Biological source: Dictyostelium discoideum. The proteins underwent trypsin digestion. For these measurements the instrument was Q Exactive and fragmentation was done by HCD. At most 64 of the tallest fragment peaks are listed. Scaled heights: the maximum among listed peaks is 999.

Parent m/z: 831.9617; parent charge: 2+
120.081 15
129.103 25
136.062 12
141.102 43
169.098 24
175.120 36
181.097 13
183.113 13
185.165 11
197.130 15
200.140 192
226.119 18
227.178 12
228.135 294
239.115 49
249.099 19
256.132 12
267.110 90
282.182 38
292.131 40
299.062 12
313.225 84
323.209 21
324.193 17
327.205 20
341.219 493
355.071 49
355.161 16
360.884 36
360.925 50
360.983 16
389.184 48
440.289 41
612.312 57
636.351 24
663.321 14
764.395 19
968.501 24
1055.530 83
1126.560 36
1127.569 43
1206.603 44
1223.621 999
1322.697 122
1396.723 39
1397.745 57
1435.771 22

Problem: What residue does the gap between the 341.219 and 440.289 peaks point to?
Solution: The residue mass of valine (V) is 99.068, which matches the gap of 99.070.

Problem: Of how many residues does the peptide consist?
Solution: 15 residues.

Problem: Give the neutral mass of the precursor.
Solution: 1661.909 Da; that is (m/z − 1.00728) times 2.

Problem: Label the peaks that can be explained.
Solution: 175.12 y1 +R, 636.35 y5, 968.50 y8 +GFQ, 1055.53 y9 +S, 1126.56 y10 +A, 1223.62 y11 +P, 612.31 y11++, 1322.70 y12 +V, 1435.77 y13 +L, 228.14 b2 +NL, 341.22 b3 +L, 440.29 b4 +V, 1206.60 y11-NH3, 323.21 b3-H2O, 324.19 b3-NH3, 200.14 a2, 313.23 a3, 141.10 int. PA-CO, 169.10 int. PA, 197.13 int. VP, 227.18 int. LL, 256.13 int. PAS, 292.13 int. SGF, 120.08 imm(F), 1127.57 y10 isotope

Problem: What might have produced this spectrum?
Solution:
#1 NLLVPASGFQSVQFR: 99%

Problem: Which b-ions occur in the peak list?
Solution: b2, b3 and b4.